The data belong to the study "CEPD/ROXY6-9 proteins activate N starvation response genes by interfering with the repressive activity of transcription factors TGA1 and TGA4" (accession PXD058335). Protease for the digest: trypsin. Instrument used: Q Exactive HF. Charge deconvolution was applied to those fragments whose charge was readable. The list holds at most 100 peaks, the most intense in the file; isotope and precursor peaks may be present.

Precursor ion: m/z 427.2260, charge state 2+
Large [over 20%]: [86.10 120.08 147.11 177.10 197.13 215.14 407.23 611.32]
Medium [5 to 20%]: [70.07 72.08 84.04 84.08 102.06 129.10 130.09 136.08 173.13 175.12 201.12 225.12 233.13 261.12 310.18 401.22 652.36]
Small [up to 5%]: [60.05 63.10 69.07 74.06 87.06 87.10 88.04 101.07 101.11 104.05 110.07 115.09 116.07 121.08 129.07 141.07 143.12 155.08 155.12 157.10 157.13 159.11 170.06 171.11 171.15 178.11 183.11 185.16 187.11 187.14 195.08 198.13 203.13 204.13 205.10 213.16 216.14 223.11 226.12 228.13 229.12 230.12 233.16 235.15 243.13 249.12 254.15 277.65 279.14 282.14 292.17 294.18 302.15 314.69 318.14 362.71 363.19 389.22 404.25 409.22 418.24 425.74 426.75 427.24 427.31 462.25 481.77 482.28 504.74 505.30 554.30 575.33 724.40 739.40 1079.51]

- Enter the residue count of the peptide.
  The peptide has 7 residues.

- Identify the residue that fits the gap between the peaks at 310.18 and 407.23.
  Here the gap is 97.05, a match for proline (P) with its residue mass of 97.05.

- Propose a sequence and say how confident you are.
  ELGFPYK
P(correct): 99%

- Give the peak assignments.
  - y1, 147.11
- y2, 310.18
- y3, 407.23
- y4, 554.30
- y4++, 277.65
- y5, 611.32
- y6, 724.40
- y6++, 362.71
- b2, 243.13
- y1-H2O, 129.10
- y1-NH3, 130.09
- y2-H2O, 292.17
- y3-H2O, 389.22
- b2-H2O, 225.12
- b3-H2O, 282.14
- a1, 102.06
- a2, 215.14
- LG-CO internal, 143.12
- LG internal, 171.11
- GF-CO internal, 177.10
- GF internal, 205.10
- PY-CO internal, 233.13
- PY internal, 261.12
- GFP internal, 302.15
- Imm-P, 70.07
- Imm-E-H2O, 84.04
- Imm-K-NH3, 84.08
- Imm-L/I, 86.10
- Imm-K, 101.11
- Imm-F, 120.08
- Imm-Y, 136.08
- Imm-L/I isotope, 87.10
- Imm-F isotope, 121.08
- GF-CO internal isotope, 178.11
- a2 isotope, 216.14
- b2-H2O isotope, 226.12

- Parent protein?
  Universal stress protein PHOS32 (PHOS32, Q8VYN9), residues 134 to 140; it is shared, with other genes numbering 1.